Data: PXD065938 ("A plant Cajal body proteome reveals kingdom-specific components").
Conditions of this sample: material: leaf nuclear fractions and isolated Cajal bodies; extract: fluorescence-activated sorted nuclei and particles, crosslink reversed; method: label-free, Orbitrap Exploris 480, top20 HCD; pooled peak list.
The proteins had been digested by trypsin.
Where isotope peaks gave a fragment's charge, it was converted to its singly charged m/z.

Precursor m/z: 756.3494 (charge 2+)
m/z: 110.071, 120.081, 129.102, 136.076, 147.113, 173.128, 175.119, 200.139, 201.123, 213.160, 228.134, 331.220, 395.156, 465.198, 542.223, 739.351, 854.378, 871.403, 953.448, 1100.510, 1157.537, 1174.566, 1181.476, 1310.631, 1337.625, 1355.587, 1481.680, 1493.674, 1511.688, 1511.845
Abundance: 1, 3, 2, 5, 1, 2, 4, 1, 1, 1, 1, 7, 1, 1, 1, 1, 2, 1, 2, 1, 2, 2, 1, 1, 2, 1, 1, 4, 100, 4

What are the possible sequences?
SSYGFVDYFDRR
Confidence: confident, 99%

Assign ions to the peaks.
120.081 Imm-F | 136.076 Imm-Y | 175.119 y1+ | 331.220 y2+ | 395.156 b4+ | 542.223 b5+ | 739.351 y5-NH3+ | 854.378 y6-NH3+ | 871.403 y6+ | 953.448 y7-NH3+ | 1100.510 y8-NH3+ | 1157.537 y9-NH3+ | 1174.566 y9+ | 1181.476 b10+ | 1337.625 y10+ | 1511.688 p+

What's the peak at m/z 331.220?
Ion y2+ is the peak at m/z 331.220: the last 2 residues (RR), charge 1+.

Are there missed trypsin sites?
1 found, after R11.

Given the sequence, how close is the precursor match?
Calc. m/z 756.3493, error +0.1 ppm.